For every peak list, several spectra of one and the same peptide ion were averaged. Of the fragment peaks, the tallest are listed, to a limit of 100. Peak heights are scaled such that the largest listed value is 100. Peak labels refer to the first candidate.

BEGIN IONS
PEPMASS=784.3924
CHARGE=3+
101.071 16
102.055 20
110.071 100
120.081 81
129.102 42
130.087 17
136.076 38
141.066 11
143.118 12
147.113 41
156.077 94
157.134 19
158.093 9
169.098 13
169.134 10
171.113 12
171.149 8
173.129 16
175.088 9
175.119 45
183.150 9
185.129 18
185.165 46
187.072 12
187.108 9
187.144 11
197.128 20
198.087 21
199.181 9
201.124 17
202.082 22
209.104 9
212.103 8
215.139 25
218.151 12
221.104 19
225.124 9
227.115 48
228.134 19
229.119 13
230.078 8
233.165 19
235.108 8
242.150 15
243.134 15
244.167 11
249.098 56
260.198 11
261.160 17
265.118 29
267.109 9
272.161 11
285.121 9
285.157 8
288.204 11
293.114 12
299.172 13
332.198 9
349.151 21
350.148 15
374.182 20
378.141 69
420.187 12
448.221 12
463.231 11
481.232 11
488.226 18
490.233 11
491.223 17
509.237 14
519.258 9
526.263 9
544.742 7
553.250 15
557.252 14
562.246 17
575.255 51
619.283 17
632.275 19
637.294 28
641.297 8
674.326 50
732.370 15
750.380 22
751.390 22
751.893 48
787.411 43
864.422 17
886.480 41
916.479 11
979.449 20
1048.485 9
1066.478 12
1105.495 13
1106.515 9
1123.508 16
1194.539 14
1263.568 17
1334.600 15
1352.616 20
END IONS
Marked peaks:
  101.07 immonium Q
  102.06 a1
  110.07 immonium H
  120.08 immonium F
  156.08 y1
  157.13 internal AI-CO
  169.10 internal VS-H2O
  185.13 internal AI
  187.11 internal VS
  202.08 internal SN
  209.10 y2-H2O
  215.14 a2
  225.12 b2-H2O
  227.12 y2
  228.13 internal LN
  230.08 internal ND
  242.15 internal QL
  243.13 b2
  249.10 internal EH-H2O
  267.11 internal EH
  272.16 internal SAI
  349.15 internal SNF
  374.18 y3
  420.19 internal SNFA
  448.22 internal VSNF
  488.23 y4
  490.23 b8++
  491.22 b4-H2O
  509.24 b4
  553.25 b10-H2O++
  557.25 y5-H2O
  575.26 y5
  619.28 b5-H2O
  637.29 b5
  641.30 b12++
  674.33 y6
  732.37 b6-H2O
  750.38 b6
  787.41 y7
  864.42 b7
  886.48 y8
  979.45 b8
  1066.48 b9
  1105.50 b10-H2O
  1106.52 b10-H2O 13C
  1123.51 b10
  1194.54 b11
  1263.57 b12-H2O
  1334.60 b13-H2O
  1352.62 b13
Proposed peptide: ELEHQLNDSGASAIVIVSNFAH (99%)
Theoretical neutral mass: 2350.1553 Da
Explained intensity: 57%
Cleavages seen: 19 of 21
Protein: Long-chain-fatty-acid--CoA ligase (fadD, P69451)
Species: Escherichia coli
Stretches of unproven order: E1-L2, E3-H4

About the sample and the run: Species sampled: Escherichia coli. Ions fragmented via HCD.